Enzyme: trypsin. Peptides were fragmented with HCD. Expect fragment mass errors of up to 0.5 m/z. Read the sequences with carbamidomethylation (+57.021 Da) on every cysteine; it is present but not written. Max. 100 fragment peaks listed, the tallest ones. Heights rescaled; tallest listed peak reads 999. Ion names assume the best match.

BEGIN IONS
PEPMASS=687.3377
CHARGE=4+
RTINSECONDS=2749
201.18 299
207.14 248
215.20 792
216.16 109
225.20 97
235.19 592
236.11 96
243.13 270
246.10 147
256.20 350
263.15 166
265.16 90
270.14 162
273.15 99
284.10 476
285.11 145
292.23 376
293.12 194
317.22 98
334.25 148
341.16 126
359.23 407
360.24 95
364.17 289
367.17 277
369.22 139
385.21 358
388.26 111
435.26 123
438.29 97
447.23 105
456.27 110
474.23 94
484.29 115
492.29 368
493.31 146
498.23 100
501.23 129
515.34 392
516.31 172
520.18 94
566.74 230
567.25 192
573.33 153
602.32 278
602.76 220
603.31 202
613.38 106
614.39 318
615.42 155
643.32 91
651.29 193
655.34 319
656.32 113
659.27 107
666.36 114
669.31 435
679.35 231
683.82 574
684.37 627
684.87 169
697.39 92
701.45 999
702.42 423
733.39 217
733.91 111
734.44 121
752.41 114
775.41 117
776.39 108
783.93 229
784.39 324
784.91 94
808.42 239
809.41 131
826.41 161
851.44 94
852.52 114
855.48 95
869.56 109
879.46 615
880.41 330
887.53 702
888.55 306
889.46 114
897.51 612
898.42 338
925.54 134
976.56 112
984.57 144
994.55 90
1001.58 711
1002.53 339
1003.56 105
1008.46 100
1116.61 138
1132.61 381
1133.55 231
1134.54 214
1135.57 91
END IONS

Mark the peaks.
701.45 → y6
215.20 → a2
1001.58 → y8
887.53 → y7
879.46 → b7-H2O
897.51 → b7
683.82 → y11++
702.42 → y6 iso1
359.23 → y3
515.34 → y4
1132.61 → y9
1002.53 → y8 iso1
898.42 → b7 iso1
880.41 → b7-H2O iso1
614.39 → y5
888.55 → y7 iso1
243.13 → b2
679.35 → b5-H2O
1133.55 → y9 iso1
783.93 → y13++
733.39 → y12++
826.41 → b6
615.42 → y5 iso1
984.57 → y8-NH3
1116.61 → b18++
925.54 → y15++
976.56 → b8-H2O
388.26 → b3-H2O
225.20 → b2-H2O
360.24 → y3 iso1
697.39 → b5
994.55 → b8

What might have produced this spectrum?
#1 EIYKYEAPWTVYAMNWSVRPDK | 99%

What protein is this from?
DDB1- and CUL4-associated factor 7 (DCAF7, P61962), residues 9 to 30.

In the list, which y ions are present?
y3, y4, y5, y6, y7, y8, y9, y11, y12, y13 and y15.

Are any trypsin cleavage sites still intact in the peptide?
1 left uncut: after K4.

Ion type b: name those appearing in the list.
b2, b5, b6, b7, b8 and b18.